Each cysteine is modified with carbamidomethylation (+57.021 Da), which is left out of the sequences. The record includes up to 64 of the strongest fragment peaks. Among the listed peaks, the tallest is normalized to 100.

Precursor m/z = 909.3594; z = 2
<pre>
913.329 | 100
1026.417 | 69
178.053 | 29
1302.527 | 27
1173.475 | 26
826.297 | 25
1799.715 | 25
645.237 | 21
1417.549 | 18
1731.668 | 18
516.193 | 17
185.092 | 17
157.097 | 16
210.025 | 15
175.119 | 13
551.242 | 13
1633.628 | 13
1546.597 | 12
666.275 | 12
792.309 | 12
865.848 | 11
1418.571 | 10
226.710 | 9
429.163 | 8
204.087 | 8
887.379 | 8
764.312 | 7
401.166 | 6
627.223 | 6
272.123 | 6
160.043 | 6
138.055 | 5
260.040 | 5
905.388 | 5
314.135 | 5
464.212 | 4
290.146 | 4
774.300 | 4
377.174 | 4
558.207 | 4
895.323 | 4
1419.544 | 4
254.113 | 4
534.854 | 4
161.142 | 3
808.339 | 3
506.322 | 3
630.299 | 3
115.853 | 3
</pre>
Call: SPSEDEFLSCDSSSDR, probability 0.99
Theoretical neutral mass: 1816.7058 Da | Error: -0.8 ppm | Share of listed intensity explained: 77% | Backbone bonds with an ion: 15 of 15 | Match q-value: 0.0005 | Taxon: Homo sapiens | Residues the ladder does not order: none
Peak annotations:
157.097,a2
175.119,y1
185.092,b2
254.113,b3-H2O
272.123,b3
290.146,y2
314.135,PSE internal
377.174,y3
401.166,b4
429.163,PSED internal
464.212,y4
516.193,b5
551.242,y5
558.207,PSEDE internal
627.223,b6-H2O
645.237,b6
666.275,y6
764.312,a7
774.300,b7-H2O
792.309,b7
826.297,y7
865.848,y15²⁺
887.379,b8-H2O
895.323,y8-H2O
905.388,b8
913.329,y8
1026.417,y9
1173.475,y10
1302.527,y11
1417.549,y12
1546.597,y13
1633.628,y14

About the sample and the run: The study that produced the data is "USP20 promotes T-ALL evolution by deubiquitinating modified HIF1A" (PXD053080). Sample: Homo sapiens. Sample details: material: cell lysate immunoprecipitate; genotype: USP20-Flag overexpression; treatment: anti-Flag (USP20-Flag) pull-down. Proteolytic enzyme: trypsin. The measurements were made on Orbitrap Exploris 480. Multiply charged fragments may be listed at their singly charged m/z, since the data were charge-deconvoluted.